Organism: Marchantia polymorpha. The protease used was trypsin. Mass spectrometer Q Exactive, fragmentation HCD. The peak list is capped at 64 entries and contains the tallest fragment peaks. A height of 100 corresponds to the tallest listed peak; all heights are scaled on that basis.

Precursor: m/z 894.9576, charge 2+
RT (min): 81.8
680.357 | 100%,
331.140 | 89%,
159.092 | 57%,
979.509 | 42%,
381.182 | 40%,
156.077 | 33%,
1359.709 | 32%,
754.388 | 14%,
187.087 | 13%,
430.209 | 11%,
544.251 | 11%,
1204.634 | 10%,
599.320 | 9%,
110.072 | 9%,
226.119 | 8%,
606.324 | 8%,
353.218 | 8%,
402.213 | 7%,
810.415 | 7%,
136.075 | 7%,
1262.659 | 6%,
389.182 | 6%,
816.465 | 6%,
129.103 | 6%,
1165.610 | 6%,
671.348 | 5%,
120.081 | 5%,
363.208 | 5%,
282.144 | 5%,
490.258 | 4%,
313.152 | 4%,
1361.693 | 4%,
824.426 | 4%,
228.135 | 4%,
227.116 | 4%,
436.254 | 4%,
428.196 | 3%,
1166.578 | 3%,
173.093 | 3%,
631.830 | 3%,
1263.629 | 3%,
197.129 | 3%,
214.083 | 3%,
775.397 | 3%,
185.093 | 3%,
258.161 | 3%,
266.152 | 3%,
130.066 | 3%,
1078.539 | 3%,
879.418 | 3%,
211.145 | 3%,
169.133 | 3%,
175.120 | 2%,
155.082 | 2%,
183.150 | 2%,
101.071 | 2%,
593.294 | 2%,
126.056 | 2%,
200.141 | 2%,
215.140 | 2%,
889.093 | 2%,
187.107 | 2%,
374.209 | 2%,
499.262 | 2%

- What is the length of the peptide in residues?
  17 amino acid residues.

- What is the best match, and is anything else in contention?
  SGWVPPSVPQPIYPGAH
How sure: 99%
Not ruled out: none close

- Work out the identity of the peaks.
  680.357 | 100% y13²⁺,
331.140 | 89% b3,
159.092 | 57% W immonium,
979.509 | 42% y9,
381.182 | 40% ?,
156.077 | 33% y1,
1359.709 | 32% y13,
754.388 | 14% y7,
187.087 | 13% ?,
430.209 | 11% b4,
544.251 | 11% y5,
1204.634 | 10% ?,
599.320 | 9% PQPIY internal,
110.072 | 9% H immonium,
226.119 | 8% PQ internal,
606.324 | 8% PPSVPQ internal,
353.218 | 8% ?,
402.213 | 7% a4,
810.415 | 7% b8,
136.075 | 7% Y immonium,
1262.659 | 6% y12,
389.182 | 6% YPGA internal,
816.465 | 6% ?,
129.103 | 6% ?,
1165.610 | 6% y11,
671.348 | 5% y13-H2O²⁺,
120.081 | 5% ?,
363.208 | 5% ?,
282.144 | 5% PPS internal,
490.258 | 4% y9²⁺,
313.152 | 4% ?,
1361.693 | 4% ?,
824.426 | 4% ?,
228.135 | 4% ?,
227.116 | 4% y2,
436.254 | 4% PQPI internal,
428.196 | 3% ?,
1166.578 | 3% ?,
173.093 | 3% ?,
631.830 | 3% y12²⁺,
1263.629 | 3% ?,
197.129 | 3% VP internal,
214.083 | 3% ?,
775.397 | 3% ?,
185.093 | 3% PS internal,
258.161 | 3% ?,
266.152 | 3% ?,
130.066 | 3% ?,
1078.539 | 3% ?,
879.418 | 3% ?,
211.145 | 3% PI internal,
169.133 | 3% VP-CO internal,
175.120 | 2% ?,
155.082 | 2% PG internal,
183.150 | 2% PI-CO internal,
101.071 | 2% Q immonium,
593.294 | 2% ?,
126.056 | 2% ?,
200.141 | 2% ?,
215.140 | 2% ?,
889.093 | 2% ?,
187.107 | 2% SV internal,
374.209 | 2% PIY internal,
499.262 | 2% ?

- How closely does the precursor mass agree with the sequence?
  Error in ppm: +0.6 (calculated m/z 894.9570).